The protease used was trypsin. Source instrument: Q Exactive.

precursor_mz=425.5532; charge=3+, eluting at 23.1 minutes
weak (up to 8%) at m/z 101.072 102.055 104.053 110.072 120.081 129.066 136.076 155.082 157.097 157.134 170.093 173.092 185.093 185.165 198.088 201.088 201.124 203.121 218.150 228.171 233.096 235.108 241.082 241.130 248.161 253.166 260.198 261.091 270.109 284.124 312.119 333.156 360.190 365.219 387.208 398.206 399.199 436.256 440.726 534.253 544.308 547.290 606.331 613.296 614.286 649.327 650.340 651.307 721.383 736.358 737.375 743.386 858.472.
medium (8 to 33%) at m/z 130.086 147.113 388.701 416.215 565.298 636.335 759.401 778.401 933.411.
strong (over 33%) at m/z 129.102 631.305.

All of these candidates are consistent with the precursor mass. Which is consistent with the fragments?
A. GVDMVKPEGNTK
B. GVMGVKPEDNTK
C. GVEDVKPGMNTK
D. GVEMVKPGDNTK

Choice D (GVEMVKPGDNTK).

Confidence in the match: 0.99
Annotation:
102.055 imm. E
104.053 imm. M
129.102 a2
130.086 y1-17
147.113 y1
155.082 internal PG
157.097 b2
173.092 y3-17^2
228.171 internal VK
233.096 internal EM-28
248.161 y2
261.091 internal EM
270.109 internal PGD
398.206 internal KPGD
534.253 y5
613.296 y6-18
631.305 y6
759.401 y7
858.472 y8